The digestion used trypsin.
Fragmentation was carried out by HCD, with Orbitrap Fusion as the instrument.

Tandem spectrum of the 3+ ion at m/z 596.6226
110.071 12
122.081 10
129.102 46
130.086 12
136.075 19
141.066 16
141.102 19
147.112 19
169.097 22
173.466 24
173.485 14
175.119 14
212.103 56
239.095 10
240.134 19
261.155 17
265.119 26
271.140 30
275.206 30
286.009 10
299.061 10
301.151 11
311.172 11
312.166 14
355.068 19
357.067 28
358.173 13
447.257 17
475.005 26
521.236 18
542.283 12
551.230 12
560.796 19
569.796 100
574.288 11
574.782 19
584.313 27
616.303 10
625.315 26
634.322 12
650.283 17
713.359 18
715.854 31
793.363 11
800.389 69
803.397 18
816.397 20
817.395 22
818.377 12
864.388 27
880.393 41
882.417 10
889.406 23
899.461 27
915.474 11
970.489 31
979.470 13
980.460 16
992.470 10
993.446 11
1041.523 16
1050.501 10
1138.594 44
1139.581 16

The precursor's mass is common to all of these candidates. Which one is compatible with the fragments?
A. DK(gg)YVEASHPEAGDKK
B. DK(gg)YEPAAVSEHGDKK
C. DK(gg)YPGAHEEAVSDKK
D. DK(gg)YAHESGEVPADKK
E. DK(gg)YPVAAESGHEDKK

Pick B, DK(gg)YEPAAVSEHGDKK.

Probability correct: 0.99
Labelled peaks: y_11^2+ = 569.796, y_7 = 800.389, y_1-H2O = 129.102, y_11 = 1138.594, y_9 = 970.489, y_13^2+ = 715.854, y_2 = 275.206, y_8 = 899.461, y_5 = 584.313, y_12-H2O^2+ = 625.315, b_7 = 889.406, internal-PA = 169.097, internal-PAA = 240.134, y_11-H2O^2+ = 560.796, internal-PA-CO = 141.102, imm. Y = 136.075, y_1 = 147.112, b_3 = 521.236, y_6 = 713.359, y_4 = 447.257, b_4 = 650.283, y_10 = 1041.523, b_2 = 358.173, b_6 = 818.377, imm. H = 110.071, y_1-NH3 = 130.086, y_12^2+ = 634.322, internal-GDK = 301.151, y_8-NH3 = 882.417